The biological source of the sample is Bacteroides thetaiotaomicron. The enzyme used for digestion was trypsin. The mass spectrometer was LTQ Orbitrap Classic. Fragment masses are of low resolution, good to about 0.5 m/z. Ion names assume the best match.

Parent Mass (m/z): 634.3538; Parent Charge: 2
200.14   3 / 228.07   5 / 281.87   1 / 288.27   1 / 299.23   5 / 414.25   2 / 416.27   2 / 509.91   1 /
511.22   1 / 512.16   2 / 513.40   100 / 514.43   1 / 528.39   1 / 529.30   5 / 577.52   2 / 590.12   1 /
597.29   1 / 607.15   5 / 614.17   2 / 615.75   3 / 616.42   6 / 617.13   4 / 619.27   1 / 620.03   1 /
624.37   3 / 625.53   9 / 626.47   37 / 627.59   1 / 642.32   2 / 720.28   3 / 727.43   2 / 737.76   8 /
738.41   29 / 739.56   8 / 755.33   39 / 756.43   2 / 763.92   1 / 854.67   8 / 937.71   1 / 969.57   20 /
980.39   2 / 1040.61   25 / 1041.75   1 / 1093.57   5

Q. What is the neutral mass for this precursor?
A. It is 1266.693 Da, since (m/z − 1.00728) × 2 gives that value.

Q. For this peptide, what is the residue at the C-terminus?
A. R (arginine).

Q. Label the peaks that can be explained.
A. 288.27 y2+ +LR | 416.27 y3+ +Q | 513.40 y4+ +P | 626.47 y5+ +L | 739.56 y6+ +I | 854.67 y7+ +D | 969.57 y8+ +D | 1040.61 y9+ +A | 228.07 b2+ +NL | 299.23 b3+ +A | 414.25 b4+ +D | 529.30 b5+ +D | 642.32 b6+ +I | 755.33 b7+ +L | 1093.57 b10+ +PQL | 624.37 b6-H2O+ | 738.41 b7-NH3+ | 200.14 a2+ | 625.53 prec-H2O++ | 514.43 y4+ isotope | 627.59 y5+ isotope | 756.43 b7+ isotope | 1041.75 y9+ isotope

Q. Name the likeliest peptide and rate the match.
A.
- NLADDILPQLR: 0.99

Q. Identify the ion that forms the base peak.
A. The peak at m/z 513.40 is assigned to y4+, which represents the last 4 residues (PQLR), charge 1+.